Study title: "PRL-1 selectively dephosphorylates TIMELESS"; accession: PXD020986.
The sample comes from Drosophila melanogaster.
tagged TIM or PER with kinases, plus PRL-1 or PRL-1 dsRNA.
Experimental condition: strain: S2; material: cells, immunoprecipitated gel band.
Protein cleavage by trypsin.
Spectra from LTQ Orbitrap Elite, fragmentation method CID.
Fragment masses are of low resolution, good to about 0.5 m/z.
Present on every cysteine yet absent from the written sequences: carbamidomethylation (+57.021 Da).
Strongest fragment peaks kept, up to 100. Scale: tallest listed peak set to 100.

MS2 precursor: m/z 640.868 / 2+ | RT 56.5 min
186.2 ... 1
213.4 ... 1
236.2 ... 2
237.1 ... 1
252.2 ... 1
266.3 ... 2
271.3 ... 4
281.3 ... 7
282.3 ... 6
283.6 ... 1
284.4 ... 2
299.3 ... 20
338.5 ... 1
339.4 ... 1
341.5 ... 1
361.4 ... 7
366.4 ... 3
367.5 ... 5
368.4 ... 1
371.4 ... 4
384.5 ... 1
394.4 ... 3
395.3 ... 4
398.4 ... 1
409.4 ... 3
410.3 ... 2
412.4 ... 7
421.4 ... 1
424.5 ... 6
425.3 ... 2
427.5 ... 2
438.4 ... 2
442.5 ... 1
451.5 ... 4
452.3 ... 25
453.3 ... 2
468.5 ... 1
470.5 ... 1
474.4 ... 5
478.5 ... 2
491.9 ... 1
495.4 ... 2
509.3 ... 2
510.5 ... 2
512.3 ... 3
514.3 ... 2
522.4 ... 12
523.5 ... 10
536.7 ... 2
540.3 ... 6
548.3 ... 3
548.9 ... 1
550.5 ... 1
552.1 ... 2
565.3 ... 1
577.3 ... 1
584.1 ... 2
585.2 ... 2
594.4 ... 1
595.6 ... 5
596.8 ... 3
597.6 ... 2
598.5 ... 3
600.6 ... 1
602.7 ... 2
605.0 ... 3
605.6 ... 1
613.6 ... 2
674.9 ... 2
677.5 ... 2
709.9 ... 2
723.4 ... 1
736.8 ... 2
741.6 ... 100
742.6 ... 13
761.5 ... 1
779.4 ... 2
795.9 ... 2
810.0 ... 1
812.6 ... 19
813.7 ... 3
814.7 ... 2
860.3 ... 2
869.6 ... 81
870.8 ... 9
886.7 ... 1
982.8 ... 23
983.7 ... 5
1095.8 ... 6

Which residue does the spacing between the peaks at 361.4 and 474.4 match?
Difference 113.0, in line with leucine or isoleucine (L/I) (residue mass 113.1).

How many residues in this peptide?
Residues: 13.

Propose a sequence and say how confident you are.
QGLIGAPGLIGER
How sure: 0.99

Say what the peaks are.
ion	m/z
a_3+	271.3
b_3-H2O+	281.3
b_3+	299.3
y_3+	361.4
y_7++	371.4
b_4-H2O+	394.4
b_4-NH3+	395.3
b_4+	412.4
b_5-H2O+	451.5
b_5-NH3+	452.3
b_5-NH3+ M+1	453.3
y_4+	474.4
b_6-H2O+	522.4
b_6+	540.3
y_7+	741.6
y_7+ M+1	742.6
y_8+	812.6
y_8+ M+1	813.7
y_9+	869.6
y_9+ M+1	870.8
y_10+	982.8
y_10+ M+1	983.7
y_11+	1095.8

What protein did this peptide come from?
Collagen alpha-1(IV) chain (Col4a1, P08120), residues 1311 to 1323 (other genes whose proteins hold it: 1).

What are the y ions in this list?
y3, y4, y7, y8, y9, y10 and y11.

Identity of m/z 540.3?
That's b_6+ at m/z 540.3, in other words the first 6 residues (QGLIGA), charge 1+.

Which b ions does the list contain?
b3, b4 and b6.